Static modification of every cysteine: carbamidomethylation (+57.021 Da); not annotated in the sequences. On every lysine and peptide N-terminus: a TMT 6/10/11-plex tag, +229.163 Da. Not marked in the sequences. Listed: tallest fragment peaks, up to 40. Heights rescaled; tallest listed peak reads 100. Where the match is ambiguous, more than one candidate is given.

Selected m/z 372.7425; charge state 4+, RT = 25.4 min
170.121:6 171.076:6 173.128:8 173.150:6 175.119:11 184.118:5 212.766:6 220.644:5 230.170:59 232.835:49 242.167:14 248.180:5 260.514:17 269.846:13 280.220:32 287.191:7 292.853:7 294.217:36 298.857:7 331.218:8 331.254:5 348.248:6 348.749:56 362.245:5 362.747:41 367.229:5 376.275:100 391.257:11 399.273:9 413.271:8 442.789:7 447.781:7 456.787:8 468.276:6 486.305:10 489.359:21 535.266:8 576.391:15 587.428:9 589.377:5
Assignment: KHTSSLK
Confidence: 99%
Modified residues: only the fixed ones; Precursor error: -2.1 ppm; Bonds covered: 6 of 6; Protein match: Delta-1-pyrroline-5-carboxylate dehydrogenase, mitochondrial (Aldh4a1, Q8CHT0); Neutral mass: 1486.941 Da; Order not shown by the fragments: none
Peak identities:
230.170 → tag ion
242.167 → b2+++
294.217 → b1++
362.747 → b2++
376.275 → y1
413.271 → b3++
447.781 → b4-H2O++
456.787 → b4++
489.359 → y2
576.391 → y3
587.428 → b1

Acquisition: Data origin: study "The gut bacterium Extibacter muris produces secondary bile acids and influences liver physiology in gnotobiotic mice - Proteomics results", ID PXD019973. Material from Mus musculus was analysed. Conditions of this sample: material: liver. Protease for the digest: trypsin. Recorded on Q Exactive HF.